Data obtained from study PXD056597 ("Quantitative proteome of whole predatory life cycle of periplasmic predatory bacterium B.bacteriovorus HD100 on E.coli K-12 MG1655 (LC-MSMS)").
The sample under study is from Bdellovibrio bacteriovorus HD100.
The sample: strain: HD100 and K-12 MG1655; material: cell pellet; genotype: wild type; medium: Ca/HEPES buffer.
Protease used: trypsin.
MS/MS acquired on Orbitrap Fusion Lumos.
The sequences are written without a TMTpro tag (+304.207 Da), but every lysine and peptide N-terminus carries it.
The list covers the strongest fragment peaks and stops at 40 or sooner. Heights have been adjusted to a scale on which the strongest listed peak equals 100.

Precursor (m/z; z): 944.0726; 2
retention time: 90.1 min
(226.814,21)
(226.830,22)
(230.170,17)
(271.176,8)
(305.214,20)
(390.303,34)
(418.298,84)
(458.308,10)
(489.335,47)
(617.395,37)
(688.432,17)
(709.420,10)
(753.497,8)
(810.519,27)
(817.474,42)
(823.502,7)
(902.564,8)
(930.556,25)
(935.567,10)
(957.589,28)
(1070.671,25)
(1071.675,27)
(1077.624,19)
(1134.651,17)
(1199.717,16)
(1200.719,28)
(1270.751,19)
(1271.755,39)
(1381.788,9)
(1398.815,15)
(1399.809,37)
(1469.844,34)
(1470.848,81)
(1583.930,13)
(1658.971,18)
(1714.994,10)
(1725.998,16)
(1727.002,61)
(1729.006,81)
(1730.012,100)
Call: LAQAEIFGPVVAVIR (99%)
Chemical formula: C82[13C]7H148N20[15N]2O22
Precursor error: -0.4 ppm
Matched intensity: 51%
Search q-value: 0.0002
Organism: Bdellovibrio bacteriovorus
Order not shown by the fragments: P9-V11, A12-R15
Peak identities: 271.176 = y2-NH3, 305.214 = intact tag, 390.303 = a1, 418.298 = b1, 458.308 = y4, 489.335 = b2, 617.395 = b3, 688.432 = b4, 753.497 = y7, 810.519 = y8, 817.474 = b5, 902.564 = a6, 930.556 = b6, 935.567 = precursor-NH3++, 957.589 = y9, 1070.671 = y10, 1071.675 = y10 M+1, 1077.624 = b7, 1134.651 = b8, 1199.717 = y11, 1270.751 = y12, 1381.788 = y13-NH3, 1398.815 = y13, 1469.844 = y14